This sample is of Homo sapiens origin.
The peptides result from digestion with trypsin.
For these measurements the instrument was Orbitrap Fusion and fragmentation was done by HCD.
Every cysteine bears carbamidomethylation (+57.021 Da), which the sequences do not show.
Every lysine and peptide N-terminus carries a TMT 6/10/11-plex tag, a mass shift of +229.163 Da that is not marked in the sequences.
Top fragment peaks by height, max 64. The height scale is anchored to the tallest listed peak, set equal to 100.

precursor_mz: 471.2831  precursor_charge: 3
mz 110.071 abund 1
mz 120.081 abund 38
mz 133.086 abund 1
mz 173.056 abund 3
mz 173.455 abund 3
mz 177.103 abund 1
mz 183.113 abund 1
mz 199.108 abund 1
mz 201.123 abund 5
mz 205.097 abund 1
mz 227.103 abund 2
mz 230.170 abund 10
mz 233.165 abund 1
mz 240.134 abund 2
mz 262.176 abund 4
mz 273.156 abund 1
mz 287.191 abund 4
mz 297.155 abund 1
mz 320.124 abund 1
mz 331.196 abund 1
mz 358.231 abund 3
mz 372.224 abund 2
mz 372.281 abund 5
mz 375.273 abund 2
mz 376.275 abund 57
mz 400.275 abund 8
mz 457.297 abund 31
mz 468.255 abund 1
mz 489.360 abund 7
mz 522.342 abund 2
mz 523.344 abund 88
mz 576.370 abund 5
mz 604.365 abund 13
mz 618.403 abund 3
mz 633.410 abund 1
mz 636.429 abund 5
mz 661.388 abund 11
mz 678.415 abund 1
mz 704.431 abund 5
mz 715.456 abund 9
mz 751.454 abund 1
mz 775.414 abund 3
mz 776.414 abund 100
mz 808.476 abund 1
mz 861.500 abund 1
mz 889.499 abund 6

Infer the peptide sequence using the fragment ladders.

A precursor at m/z 471.2831 with charge 3+ means a neutral mass of 1410.827 Da.

Here is the y series, read from the C-terminus and starting from water plus a proton (19.018):
y1 376.275: +357.257 = K(+229.16)
y2 523.344: +147.069 = F
y3 636.429: +113.085 = L/I
y4 751.454: +115.025 = D
y5 808.476: +57.022 = G
From the end of the y ladder to the whole peptide (MH+): 603.36 = a gap that this step does not resolve

For the b series, read from the N-terminus and start from a proton (1.007):
b1 287.191: +286.184 = G with the terminal +229.16
b2 400.275: +113.084 = L/I
b3 457.297: +57.022 = G
b4 604.365: +147.068 = F
b5 661.388: +57.023 = G
b6 776.414: +115.026 = D
b7 889.499: +113.085 = L/I
Remaining mass between the last b ion and MH+ - H2O: 504.33 = tentatively F + K(+229.16), order unknown

Spectrum assigned to GIGFGDIFK (calc. 1410.828 Da). The masses do not tell L from I, so that choice is not read from the ladders.

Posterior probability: 99%
Assignments: 120.081: immonium F; 173.056: int(GD); 177.103: int(GF-CO); 205.097: int(GF); 230.170: whole tag; 262.176: y2^2+; 287.191: b1; 320.124: int(FGD); 372.281: a2; 376.275: y1; 400.275: b2; 457.297: b3; 523.344: y2; 576.370: a4; 604.365: b4; 636.429: y3; 661.388: b5; 751.454: y4; 776.414: b6; 808.476: y5; 861.500: a7; 889.499: b7